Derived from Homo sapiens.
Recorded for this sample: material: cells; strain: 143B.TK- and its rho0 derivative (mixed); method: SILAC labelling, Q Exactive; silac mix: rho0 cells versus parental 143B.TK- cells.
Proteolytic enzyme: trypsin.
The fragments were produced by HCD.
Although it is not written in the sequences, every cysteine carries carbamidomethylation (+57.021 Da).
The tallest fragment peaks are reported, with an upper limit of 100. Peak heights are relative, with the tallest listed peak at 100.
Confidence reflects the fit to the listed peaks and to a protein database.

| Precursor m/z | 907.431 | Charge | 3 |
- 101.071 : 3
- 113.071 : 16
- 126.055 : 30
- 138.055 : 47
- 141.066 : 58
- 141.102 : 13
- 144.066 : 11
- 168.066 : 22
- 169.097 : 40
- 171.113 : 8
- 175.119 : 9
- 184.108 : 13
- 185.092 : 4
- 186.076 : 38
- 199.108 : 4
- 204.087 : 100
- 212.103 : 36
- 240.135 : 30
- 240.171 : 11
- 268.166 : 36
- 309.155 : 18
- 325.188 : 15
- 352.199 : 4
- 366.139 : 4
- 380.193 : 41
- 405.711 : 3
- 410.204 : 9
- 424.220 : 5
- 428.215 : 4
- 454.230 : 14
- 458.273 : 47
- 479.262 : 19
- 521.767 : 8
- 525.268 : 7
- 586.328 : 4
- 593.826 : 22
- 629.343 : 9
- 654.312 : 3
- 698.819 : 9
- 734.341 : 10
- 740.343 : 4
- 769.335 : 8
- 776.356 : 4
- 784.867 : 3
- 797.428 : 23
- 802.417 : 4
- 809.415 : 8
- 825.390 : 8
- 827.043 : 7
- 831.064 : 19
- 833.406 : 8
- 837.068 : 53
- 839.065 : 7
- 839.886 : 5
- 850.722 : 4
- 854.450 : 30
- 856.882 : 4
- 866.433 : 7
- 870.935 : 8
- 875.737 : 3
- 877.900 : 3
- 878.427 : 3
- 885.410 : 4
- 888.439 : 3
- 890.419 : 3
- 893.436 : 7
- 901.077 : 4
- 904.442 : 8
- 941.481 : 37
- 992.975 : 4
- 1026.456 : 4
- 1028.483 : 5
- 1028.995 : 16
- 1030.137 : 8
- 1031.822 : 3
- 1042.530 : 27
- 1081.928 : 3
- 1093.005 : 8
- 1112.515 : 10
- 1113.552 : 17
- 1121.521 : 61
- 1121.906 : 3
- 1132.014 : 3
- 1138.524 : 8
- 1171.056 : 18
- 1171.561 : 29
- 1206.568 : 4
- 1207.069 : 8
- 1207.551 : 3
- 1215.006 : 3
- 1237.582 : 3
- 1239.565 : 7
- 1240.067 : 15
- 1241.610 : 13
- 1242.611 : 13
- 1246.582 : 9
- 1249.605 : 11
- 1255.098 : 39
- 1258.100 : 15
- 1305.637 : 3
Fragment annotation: y1 +R = 175.119 | y4 +PSV = 458.273 | y5 +Q = 586.328 | y7 +PN = 797.428 | y8 +G = 854.450 | y9 +S = 941.481 | y10 +T = 1042.530 | y10(2+) = 521.767 | y16(2+) = 870.935 | y18(2+) +ED = 992.975 | y19(2+) +A = 1028.483 | y20(2+) +E = 1093.005 | y21(2+) +G = 1121.521 | y22(2+) +V = 1171.056 | y23(2+) +A = 1206.568 | y24(2+) +P = 1255.098 | y24(3+) = 837.068 | b1 +[+43.0058]-P = 141.066 | b2 +A = 212.103 | b3 +P = 309.155 | b4 +A = 380.193 | b5 +V = 479.262 | b14(2+) = 740.343 | b16(2+) +QA = 839.886 | b17(2+) +T = 890.419 | b22(2+) = 1132.014 | y21-H2O(2+) = 1112.515 | y24-NH3(2+) = 1246.582 | a1 = 113.071 | a2 = 184.108 | a4 = 352.199 | int. AP-CO = 141.102 | int. AP = 169.097 | int. AV = 171.113 | int. PS = 185.092 | int. APA = 240.135 | int. PAV = 268.166 | int. PAVG = 325.188 | int. PAVGE = 454.230 | int. PAVGEA = 525.268 | Q immonium = 101.071 | y22(2+) M+1 = 1171.561 | y23(2+) M+1 = 1207.069
Ranking:
1. [+43.0058]-PAPAVGEAEDKENQQATSGPNQPSVR (high)
Bonds covered: 17 of 25
Species: Homo sapiens
Residues whose order the peaks leave open: E9-D10, K11-Q14, Q15-A16, P20-N21, P23-V25